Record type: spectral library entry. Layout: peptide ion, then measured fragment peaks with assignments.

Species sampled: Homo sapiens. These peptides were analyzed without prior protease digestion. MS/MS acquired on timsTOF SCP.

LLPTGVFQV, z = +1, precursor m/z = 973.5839
    (272.1770, 0.09)
    (287.1350, 0.08)
    (316.1850, 0.07)
    (327.2050, 0.09)
    (341.2250, 0.09)
    (355.2020, 0.20) = internal-PTGV
    (356.2010, 0.09) = internal-PTGV 13C
    (382.2150, 0.08)
    (393.2150, 0.06) = y3
    (401.2190, 0.07)
    (433.2190, 0.09)
    (439.2340, 0.06)
    (455.2660, 0.06)
    (457.2440, 0.07)
    (466.2370, 0.09)
    (468.2830, 0.23)
    (473.2170, 0.06)
    (474.2710, 0.16) = y4-H2O
    (483.2540, 0.07)
    (484.2580, 0.10)
    (485.2610, 0.12)
    (492.2770, 0.05) = y4
    (496.2080, 0.06)
    (501.2690, 0.09)
    (502.2680, 0.24) = internal-PTGVF
    (516.2450, 0.06)
    (519.2950, 0.08)
    (523.2680, 0.06)
    (528.2680, 0.05)
    (541.2780, 0.06)
    (551.3180, 0.07)
    (553.3680, 0.15) = a6
    (569.3340, 0.07)
    (581.3670, 0.21) = b6
    (586.2930, 0.07)
    (596.3410, 0.06)
    (597.3560, 0.08)
    (599.3620, 0.07)
    (609.3610, 0.07)
    (612.3160, 0.06)
    (615.3540, 0.15)
    (624.3210, 0.12)
    (626.3580, 0.08)
    (630.3250, 0.34) = internal-PTGVFQ
    (632.3520, 0.08)
    (641.3380, 0.14)
    (643.3250, 0.07)
    (651.3240, 0.09)
    (654.3630, 0.08)
    (669.3380, 0.38)
    (687.3470, 0.25)
    (700.4430, 0.05)
    (717.3600, 0.05)
    (729.4250, 0.10)
    (737.4040, 0.09)
    (744.4160, 0.06)
    (745.3570, 0.08)
    (747.4070, 1.00) = y7
    (755.4100, 0.09)
    (782.4200, 0.14)
    (800.4340, 0.07)
    (844.4290, 0.07)
    (856.4940, 0.07) = b8
    (860.4890, 0.07) = y8
P(correct): 99%

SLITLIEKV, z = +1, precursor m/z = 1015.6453
    (229.1560, 0.05)
    (246.1840, 0.05) = y2
    (258.1480, 0.10) = internal-EK
    (310.2180, 0.07) = internal-LIT-H2O
    (314.2120, 0.18) = b3
    (328.2280, 0.11) = internal-LIT
    (330.1690, 0.05)
    (357.2120, 0.09) = y3-H2O
    (379.2350, 0.11)
    (381.1550, 0.05)
    (383.2330, 0.07)
    (397.2480, 1.00) = b4-H2O
    (415.2580, 0.73) = b4
    (439.2600, 0.06)
    (456.3200, 0.09)
    (457.2690, 0.10) = internal-TLIE
    (466.3250, 0.05)
    (470.2840, 0.07)
    (482.3410, 0.06)
    (488.3110, 0.24) = y4
    (492.3260, 0.27)
    (497.3080, 0.06)
    (499.3340, 0.05)
    (500.3530, 0.12) = a5
    (508.2850, 0.05)
    (508.3520, 0.09)
    (510.3300, 0.96) = b5-H2O
    (523.2530, 0.07)
    (525.2290, 0.05)
    (526.2880, 0.08)
    (528.3410, 0.51) = b5
    (534.2710, 0.05)
    (537.3290, 0.08)
    (545.3020, 0.05)
    (551.1550, 0.04)
    (555.3520, 0.05)
    (570.3500, 0.17)
    (579.4000, 0.05)
    (583.3510, 0.05)
    (592.3920, 0.05)
    (595.4090, 0.05)
    (601.3940, 0.30) = y5
    (613.4300, 0.16) = a6
    (623.4090, 0.26) = b6-H2O
    (638.4170, 0.05)
    (639.3710, 0.22)
    (641.4210, 0.36) = b6
    (657.3830, 0.13)
    (672.3570, 0.14)
    (680.4360, 0.05)
    (685.4400, 0.07)
    (702.4410, 0.32) = y6
    (704.4510, 0.11)
    (752.4530, 0.12) = b7-H2O
    (766.4560, 0.06)
    (768.4290, 0.05)
    (770.4620, 0.07) = b7
    (771.2790, 0.06)
    (815.5290, 0.21) = y7
    (854.5390, 0.06)
    (905.4390, 0.04)
    (916.5810, 0.05)
    (971.6240, 0.04)
    (997.6520, 0.12)
P(correct): 99%

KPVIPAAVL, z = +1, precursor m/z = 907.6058
    (293.1900, 0.02)
    (307.2140, 0.08)
    (310.2150, 0.07) = internal-PVI
    (311.2110, 0.03)
    (321.1920, 0.03)
    (325.2280, 0.10) = b3
    (333.1790, 0.03)
    (339.2250, 0.20)
    (340.2420, 0.04)
    (380.2690, 0.03)
    (393.2060, 0.02)
    (393.2830, 0.03)
    (398.1500, 0.02)
    (410.3140, 0.14) = a4
    (422.2950, 0.05)
    (438.3100, 1.00) = b4
    (452.2870, 0.04)
    (465.2740, 0.03)
    (468.2430, 0.03)
    (470.2990, 0.51) = y5
    (493.3160, 0.02)
    (507.3700, 0.06) = a5
    (535.3600, 0.06) = b5
    (540.2810, 0.03)
    (544.3060, 0.03)
    (565.2430, 0.04)
    (565.3440, 0.04)
    (571.3200, 0.03)
    (578.4050, 0.07) = a6
    (583.3860, 0.10) = y6
    (597.3040, 0.02)
    (606.3970, 0.21) = b6
    (608.3250, 0.03)
    (632.3050, 0.02)
    (651.4480, 0.03)
    (668.3270, 0.03)
    (677.4350, 0.35) = b7
    (678.3370, 0.03)
    (682.4370, 0.03) = y7
    (697.3740, 0.02)
    (699.3300, 0.02)
    (715.4240, 0.03)
    (728.3820, 0.03)
    (731.2830, 0.02)
    (748.5140, 0.05) = a8
    (751.2650, 0.03)
    (751.4320, 0.06)
    (760.4960, 0.03)
    (761.3480, 0.02)
    (773.3400, 0.03)
    (776.5060, 0.58) = b8
    (779.5070, 0.07) = y8
    (793.4170, 0.04)
    (803.3830, 0.04)
    (809.5080, 0.04)
    (810.4570, 0.04)
    (879.4970, 0.08)
    (881.5700, 0.05)
    (888.5280, 0.04)
    (889.5950, 0.38) = p-H2O
    (890.3970, 0.03)
    (891.5480, 0.06)
    (909.3920, 0.07)
    (909.6060, 0.11)
P(correct): 99%

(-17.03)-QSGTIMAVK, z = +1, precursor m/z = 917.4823
    (317.2220, 0.04) = y3
    (339.1240, 0.04) = b4-H2O
    (346.1610, 0.05)
    (357.1430, 0.15) = b4
    (394.1780, 0.04)
    (401.2430, 0.05)
    (418.2270, 0.04)
    (424.2240, 0.05)
    (426.2750, 0.07)
    (438.1620, 0.03)
    (442.2280, 0.12) = a5
    (443.2370, 0.07) = a5 13C
    (448.2570, 0.09) = y4
    (452.2160, 0.17) = b5-H2O
    (453.2260, 0.06) = b5-H2O 13C
    (457.1820, 0.02)
    (467.2000, 0.06)
    (470.2260, 0.75) = b5
    (473.1820, 0.05)
    (473.2530, 0.05)
    (491.0640, 0.03)
    (509.1980, 0.03)
    (529.3010, 0.05)
    (540.2740, 0.04)
    (541.2190, 0.04)
    (556.2590, 0.05)
    (561.2700, 0.08)
    (562.3520, 0.10)
    (572.3330, 0.05)
    (599.3230, 0.04)
    (601.2640, 0.65) = b6
    (601.3610, 0.05)
    (603.2730, 0.09)
    (612.3350, 0.03)
    (629.2620, 0.07)
    (639.3460, 0.03)
    (645.2330, 0.05)
    (672.3070, 1.00) = b7
    (672.9970, 0.04)
    (702.3780, 0.04) = y7-NH3
    (704.3310, 0.11)
    (715.3580, 0.07)
    (718.3820, 0.05)
    (720.2930, 0.04)
    (721.4130, 0.03)
    (723.3570, 0.05)
    (767.4270, 0.11)
    (768.3560, 0.04)
    (771.3710, 0.14) = b8
    (772.3840, 0.03) = b8 13C
    (785.3820, 0.05)
    (805.4210, 0.05)
    (819.4360, 0.05)
    (821.3520, 0.04)
    (857.1950, 0.04)
    (874.4260, 0.04)
    (875.4860, 0.03)
    (881.4420, 0.04)
    (883.4190, 0.06)
    (889.4850, 0.05)
    (899.2670, 0.05)
    (899.4580, 0.11) = p-H2O
    (919.4890, 0.14)
    (921.6990, 0.02)
P(correct): 99%